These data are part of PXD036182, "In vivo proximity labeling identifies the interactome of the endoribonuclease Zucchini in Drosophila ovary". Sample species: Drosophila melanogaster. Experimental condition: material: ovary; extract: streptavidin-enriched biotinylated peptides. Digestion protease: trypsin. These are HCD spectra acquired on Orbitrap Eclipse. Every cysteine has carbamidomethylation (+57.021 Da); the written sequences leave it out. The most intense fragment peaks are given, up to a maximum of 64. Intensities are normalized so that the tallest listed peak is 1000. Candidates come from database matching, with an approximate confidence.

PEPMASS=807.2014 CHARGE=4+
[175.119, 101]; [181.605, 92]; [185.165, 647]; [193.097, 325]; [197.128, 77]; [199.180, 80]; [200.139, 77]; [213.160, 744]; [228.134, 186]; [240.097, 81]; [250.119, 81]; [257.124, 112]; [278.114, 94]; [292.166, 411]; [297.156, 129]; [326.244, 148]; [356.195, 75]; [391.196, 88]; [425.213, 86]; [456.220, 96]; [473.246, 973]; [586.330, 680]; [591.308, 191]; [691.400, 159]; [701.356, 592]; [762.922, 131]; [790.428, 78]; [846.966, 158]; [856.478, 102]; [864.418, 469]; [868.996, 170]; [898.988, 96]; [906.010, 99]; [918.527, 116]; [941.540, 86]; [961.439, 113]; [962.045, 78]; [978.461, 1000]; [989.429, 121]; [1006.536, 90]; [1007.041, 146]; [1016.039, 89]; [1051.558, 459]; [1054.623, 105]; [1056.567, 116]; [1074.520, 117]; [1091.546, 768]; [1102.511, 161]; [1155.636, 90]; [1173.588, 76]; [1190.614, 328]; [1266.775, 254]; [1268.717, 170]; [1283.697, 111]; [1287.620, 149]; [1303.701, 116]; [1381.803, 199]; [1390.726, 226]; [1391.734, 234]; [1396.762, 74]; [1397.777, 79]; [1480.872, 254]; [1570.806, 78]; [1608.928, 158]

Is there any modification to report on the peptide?
No, none to report.

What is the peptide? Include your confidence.
#1 VLITTDLLARGIDVQQVSLVINYDLPSNR 0.99

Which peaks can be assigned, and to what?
[(175.119, "y1"), (185.165, "a2"), (200.139, "int(VQ-CO)"), (213.160, "b2"), (228.134, "int(VQ)"), (250.119, "int(NY-CO)"), (257.124, "int(QQ)"), (278.114, "int(NY)"), (326.244, "b3"), (356.195, "int(VQQ)"), (391.196, "int(INY)"), (456.220, "y4-NH3"), (473.246, "y4"), (586.330, "y5"), (691.400, "b13++"), (701.356, "y6"), (864.418, "y7"), (868.996, "b16++"), (918.527, "b17++"), (961.439, "y8-NH3"), (962.045, "b18++"), (978.461, "y8"), (1074.520, "y9-NH3"), (1091.546, "y9"), (1173.588, "y10-NH3"), (1190.614, "y10"), (1266.775, "b12"), (1283.697, "y23-NH3++"), (1303.701, "y11"), (1381.803, "b13"), (1390.726, "y12"), (1391.734, "y25-NH3++"), (1480.872, "b14"), (1608.928, "b15")]

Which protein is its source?
Eukaryotic initiation factor 4A (eIF4A, Q02748), residues 322 to 350 (not unique: other genes encoding it, 1).

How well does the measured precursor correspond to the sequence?
The theoretical value, m/z 807.2015, yields a relative error of -0.1 ppm.

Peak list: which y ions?
y1, y4, y5, y6, y7, y8, y9, y10, y11 and y12.

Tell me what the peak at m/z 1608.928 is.
The peak at m/z 1608.928 is assigned to b15, which represents the first 15 residues (VLITTDLLARGIDVQ), charge 1+.